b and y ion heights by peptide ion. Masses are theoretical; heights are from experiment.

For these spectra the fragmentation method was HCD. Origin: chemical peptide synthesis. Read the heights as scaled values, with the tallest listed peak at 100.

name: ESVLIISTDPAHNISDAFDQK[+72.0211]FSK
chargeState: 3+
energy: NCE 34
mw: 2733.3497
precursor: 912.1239
mass: [147.1128, 217.0819, 234.1448, 316.1503, 381.2133, 429.2344, 542.3184, 581.3293, 709.3879, 736.3568, 804.8863, 824.4149, 840.4048, 888.9312, 946.4447, 971.4833, 996.9685, 1040.4845, 1042.5204, 1097.0266, 1153.5686, 1157.5474, 1210.1106, 1244.5793, 1357.6635, 1377.7009, 1471.7063, 1608.7653, 1776.8551]
I: [20, 26, 27, 100, 46, 65, 20, 25, 35, 6, 24, 26, 3, 73, 5, 20, 11, 35, 26, 51, 27, 14, 7, 63, 20, 6, 35, 10, 11]
ion: ["y1", "b2", "y2", "b3", "y3", "b4", "b5", "y4", "y5", "y12²⁺", "y13²⁺", "y6", "y14²⁺", "y15²⁺", "y16²⁺", "y7", "y17²⁺", "y18²⁺", "y8", "y19²⁺", "y20²⁺", "y9", "y21²⁺", "y10", "y11", "b13", "y12", "y13", "y15"]

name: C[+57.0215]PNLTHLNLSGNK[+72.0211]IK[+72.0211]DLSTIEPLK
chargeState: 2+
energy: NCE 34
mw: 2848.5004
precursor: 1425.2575
mass: [147.1128, 260.1969, 357.2496, 486.2922, 700.4240, 787.4560, 900.5400, 1215.6831]
I: [15, 17, 100, 24, 13, 19, 26, 18]
ion: ["y1", "y2", "y3", "y4", "y6", "y7", "y8", "y10"]

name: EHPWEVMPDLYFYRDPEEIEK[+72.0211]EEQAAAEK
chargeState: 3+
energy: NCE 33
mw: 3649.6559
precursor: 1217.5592
mass: [147.1128, 267.1088, 276.1554, 347.1925, 364.1616, 418.2296, 489.2667, 550.2408, 617.3253, 679.2834, 746.3679, 778.3519, 875.4105, 909.3923, 1075.5266, 1127.5292, 1167.5122, 1204.5692, 1234.5562, 1265.6028, 1317.6532, 1323.1163, 1371.6427, 1437.1630, 1486.6971, 1551.2184, 1672.7913, 1692.7844, 1787.8181]
I: [13, 100, 12, 27, 10, 29, 19, 3, 7, 12, 12, 9, 8, 5, 12, 7, 4, 9, 4, 8, 4, 4, 29, 11, 11, 7, 16, 12, 4]
ion: ["y1", "b2", "y2", "y3", "b3", "y4", "y5", "b4", "y6", "b5", "y7", "b6", "y8", "b7", "y9", "y18²⁺", "b18²⁺", "y10", "b10", "y20²⁺", "y11", "y21²⁺", "y22²⁺", "y23²⁺", "y24²⁺", "y25²⁺", "y14", "y27²⁺", "y15"]

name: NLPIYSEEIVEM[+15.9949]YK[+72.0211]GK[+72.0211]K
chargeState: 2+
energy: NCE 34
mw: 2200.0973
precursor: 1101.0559
mass: [147.1128, 228.1343, 325.1870, 347.2289, 404.2504, 604.3665, 767.4298, 914.4652, 1043.5078, 1142.5762, 1255.6603, 1384.7029, 1513.7455, 1600.7775, 1763.8408]
I: [39, 42, 100, 18, 52, 38, 37, 32, 48, 43, 24, 30, 23, 33, 20]
ion: ["y1", "b2", "b3", "y2", "y3", "y4", "y5", "y6", "y7", "y8", "y9", "y10", "y11", "y12", "y13"]

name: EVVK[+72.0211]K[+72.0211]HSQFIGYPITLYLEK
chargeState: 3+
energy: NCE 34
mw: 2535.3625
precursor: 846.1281
mass: [147.1128, 229.1183, 276.1554, 328.1867, 389.2395, 488.7893, 528.3028, 540.7878, 552.3028, 570.3210, 614.3220, 665.3868, 670.8641, 728.4189, 766.4345, 865.4778, 879.5186, 952.5098, 976.5714, 1080.5684, 1139.6346, 1154.6331, 1196.6561, 1227.6368, 1309.7402, 1340.7208, 1397.7423, 1456.8086, 1560.8057, 1671.8993]
I: [9, 41, 15, 4, 23, 22, 3, 5, 41, 8, 8, 21, 2, 5, 59, 10, 21, 13, 100, 20, 11, 3, 43, 22, 11, 4, 10, 4, 3, 4]
ion: ["y1", "b2", "y2", "b3", "y3", "y8²⁺", "b4", "b8²⁺", "y4", "y9²⁺", "b9²⁺", "y5", "b10²⁺", "b5", "y6", "b6", "y7", "b7", "y8", "b8", "y9", "y18²⁺", "y10", "b9", "y11", "b10", "b11", "y12", "b12", "y14"]

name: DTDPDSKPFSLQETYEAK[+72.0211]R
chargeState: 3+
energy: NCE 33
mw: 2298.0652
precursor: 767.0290
mass: [175.1190, 217.0819, 332.1089, 369.6927, 375.2350, 446.2722, 544.1885, 545.7380, 575.3148, 631.2206, 666.3093, 738.3781, 770.8857, 834.9332, 839.4258, 878.4492, 935.9627, 968.4683, 984.4891, 1042.0026, 1090.4688, 1092.5264, 1096.5270, 1203.5529, 1209.6110, 1296.6431, 1331.6113, 1443.7114, 1540.7642]
I: [36, 38, 17, 3, 11, 54, 3, 3, 66, 5, 4, 78, 17, 6, 99, 13, 3, 100, 39, 5, 6, 4, 45, 11, 12, 12, 5, 6, 54]
ion: ["y1", "b2", "b3", "y5²⁺", "y2", "y3", "b5", "b10²⁺", "y4", "b6", "b12²⁺", "y5", "y12²⁺", "y13²⁺", "y6", "y14²⁺", "y15²⁺", "y7", "y16²⁺", "y17²⁺", "b10", "y18²⁺", "y8", "b11", "y9", "y10", "b12", "y11", "y12"]

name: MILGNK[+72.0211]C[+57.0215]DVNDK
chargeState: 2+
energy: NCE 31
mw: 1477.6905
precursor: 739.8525
mass: [147.1128, 245.1318, 262.1397, 358.2159, 376.1827, 415.2374, 475.2511, 529.2803, 561.2482, 590.2780, 666.7997, 729.3964, 889.4270, 1121.4891, 1234.5732]
I: [20, 100, 11, 9, 37, 3, 20, 2, 7, 22, 1, 4, 1, 15, 1]
ion: ["y1", "b2", "y2", "b3", "y3", "b4", "y4", "b5", "y9²⁺", "y5", "b11²⁺", "b6", "b7", "y9", "y10"]

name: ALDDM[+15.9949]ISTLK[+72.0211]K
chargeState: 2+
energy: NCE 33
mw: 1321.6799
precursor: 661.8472
mass: [147.1128, 185.1284, 300.1554, 347.2289, 415.1823, 454.7597, 460.3130, 561.3607, 562.2177, 648.3926, 675.3018, 761.4767, 908.5121, 1023.5391, 1138.5660]
I: [48, 47, 16, 80, 11, 3, 21, 34, 14, 100, 3, 45, 14, 32, 51]
ion: ["y1", "b2", "b3", "y2", "b4", "y7²⁺", "y3", "y4", "b5", "y5", "b6", "y6", "y7", "y8", "y9"]

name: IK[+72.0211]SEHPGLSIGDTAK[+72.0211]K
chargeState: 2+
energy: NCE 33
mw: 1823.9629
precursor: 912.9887
mass: [147.1128, 314.2074, 347.2289, 401.2395, 418.2660, 519.3137, 530.2820, 579.8219, 634.3406, 648.3513, 653.8355, 667.3409, 691.3621, 704.3594, 756.3887, 764.3937, 804.4462, 821.4152, 856.4467, 891.4782, 934.4993, 1004.5623, 1021.5313, 1061.5837, 1134.6154, 1158.6365, 1191.6368, 1295.6954, 1306.6637, 1407.7114, 1424.7380, 1478.7485, 1511.7700, 1678.8646]
I: [13, 21, 41, 10, 9, 23, 10, 4, 3, 6, 4, 39, 15, 3, 10, 3, 6, 4, 11, 14, 10, 3, 6, 14, 4, 100, 3, 10, 16, 4, 3, 17, 15, 5]
ion: ["y1", "b2", "y2", "b3", "y3", "y4", "b4", "y11²⁺", "y5", "y12²⁺", "b12²⁺", "b5", "y6", "b13²⁺", "y14²⁺", "b6", "y7", "b7", "y15²⁺", "y8", "b8", "y9", "b9", "y10", "b10", "y11", "b11", "y12", "b12", "b13", "y13", "b14", "y14", "b15"]

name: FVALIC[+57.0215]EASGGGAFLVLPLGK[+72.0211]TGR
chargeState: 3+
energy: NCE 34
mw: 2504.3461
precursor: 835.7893
mass: [175.1190, 232.1404, 247.1441, 318.1812, 333.1881, 400.7349, 431.2653, 457.2769, 533.3042, 544.3494, 590.3256, 703.4097, 800.4625, 801.4541, 913.5466, 1012.6149, 1048.5132, 1105.5347, 1125.6990, 1162.5562, 1272.7675]
I: [2, 1, 7, 11, 3, 14, 8, 3, 2, 5, 13, 7, 100, 40, 29, 19, 1, 1, 7, 2, 2]
ion: ["y1", "y2", "b2", "b3", "y3", "y7²⁺", "b4", "y8²⁺", "y4", "b5", "y5", "y6", "y7", "y16²⁺", "y8", "y9", "b10", "b11", "y10", "b12", "y11"]

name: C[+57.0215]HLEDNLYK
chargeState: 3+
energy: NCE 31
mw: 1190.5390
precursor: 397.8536
mass: [147.1128, 149.5521, 155.5917, 206.0941, 212.1337, 269.1552, 270.6154, 298.0968, 310.1761, 328.1288, 385.1503, 411.1809, 423.2602, 447.7320, 516.2615, 537.3031, 540.2235, 652.3301, 655.2504, 769.2933, 781.3727, 882.3774, 894.4567]
I: [87, 1, 1, 1, 8, 3, 12, 100, 100, 8, 2, 57, 27, 1, 1, 10, 25, 9, 26, 24, 2, 3, 1]
ion: ["y1", "b2²⁺", "y2²⁺", "b3²⁺", "y3²⁺", "y4²⁺", "b4²⁺", "b2", "y2", "b5²⁺", "b6²⁺", "b3", "y3", "y7²⁺", "y8²⁺", "y4", "b4", "y5", "b5", "b6", "y6", "b7", "y7"]